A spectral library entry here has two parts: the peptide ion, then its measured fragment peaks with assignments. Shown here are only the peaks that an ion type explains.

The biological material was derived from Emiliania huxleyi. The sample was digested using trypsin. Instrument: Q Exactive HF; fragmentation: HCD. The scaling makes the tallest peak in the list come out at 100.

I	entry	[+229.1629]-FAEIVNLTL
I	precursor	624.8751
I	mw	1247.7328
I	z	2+
# mz,relative abundance,label
120.0812,8,imm(F)
132.1022,11,y1
200.1396,10,NL-CO internal
214.1189,12,VN internal
215.1393,15,y2-H2O
228.1346,7,NL internal
230.1705,42,whole tag
233.1499,27,y2
349.2439,6,a1
377.2389,14,b1
420.2812,4,a2
448.2762,19,b2
549.3240,12,a3
577.3189,100,b3
662.4081,9,a4
690.4031,58,b4
789.4716,15,b5
903.5144,16,b6
ID confidence: almost certain